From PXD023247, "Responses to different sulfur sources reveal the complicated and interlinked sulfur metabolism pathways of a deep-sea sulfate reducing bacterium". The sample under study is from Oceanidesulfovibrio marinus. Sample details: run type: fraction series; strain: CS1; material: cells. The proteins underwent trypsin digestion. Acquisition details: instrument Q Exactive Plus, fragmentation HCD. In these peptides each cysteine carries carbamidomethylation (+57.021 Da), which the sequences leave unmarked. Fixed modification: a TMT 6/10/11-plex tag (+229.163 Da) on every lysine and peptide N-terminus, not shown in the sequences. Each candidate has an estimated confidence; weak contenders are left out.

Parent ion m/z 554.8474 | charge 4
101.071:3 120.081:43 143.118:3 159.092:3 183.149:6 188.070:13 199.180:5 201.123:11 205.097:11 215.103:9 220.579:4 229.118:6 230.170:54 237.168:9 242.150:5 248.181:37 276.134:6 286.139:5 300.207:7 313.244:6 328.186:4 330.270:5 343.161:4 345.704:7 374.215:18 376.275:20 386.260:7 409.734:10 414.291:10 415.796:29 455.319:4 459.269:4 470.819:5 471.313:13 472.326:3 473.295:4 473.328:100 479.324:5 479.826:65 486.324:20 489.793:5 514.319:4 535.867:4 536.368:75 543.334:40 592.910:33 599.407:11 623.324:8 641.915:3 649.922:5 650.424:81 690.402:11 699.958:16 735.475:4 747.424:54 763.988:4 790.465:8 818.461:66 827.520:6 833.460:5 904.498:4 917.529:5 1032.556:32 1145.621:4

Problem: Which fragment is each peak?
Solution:
y1 +K: 376.275
y2 +P: 473.328
y2^2: 237.168
y3^2 +K: 415.796
y4^2 +Q: 479.826
y5^2 +I: 536.368
y6^2 +I: 592.910
y7^2 +D: 650.424
y8^2 +V: 699.958
y9^2 +A: 735.475
y10^2 +G: 763.988
b2 +AL: 414.291
b3 +E: 543.334
b4 +F: 690.402
b5 +G: 747.424
b6 +A: 818.461
b7 +V: 917.529
b8 +D: 1032.556
y2-18: 455.319
y4-17^2: 471.313
y7-17^2: 641.915
a6: 790.465
int DI-28: 201.123
int FG: 205.097
int VD: 215.103
int DI: 229.118
int IQ: 242.150
int FGA: 276.134
int AVD: 286.139
int VDI: 328.186
int GAVD: 343.161
int QK: 486.324
int IQK: 599.407
imm(Q): 101.071
imm(F): 120.081
whole tag: 230.170

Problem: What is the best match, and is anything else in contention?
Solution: {"ALEFGAVDIIQKPK": "secure, 99%"}

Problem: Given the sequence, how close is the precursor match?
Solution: Using the theoretical m/z of 554.8460, one obtains an error of +2.5 ppm.

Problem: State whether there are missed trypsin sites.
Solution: The peptide contains none.

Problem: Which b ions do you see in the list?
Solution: b2, b3, b4, b5, b6, b7 and b8.

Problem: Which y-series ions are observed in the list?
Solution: y1, y2, y3, y4, y5, y6, y7, y8, y9 and y10.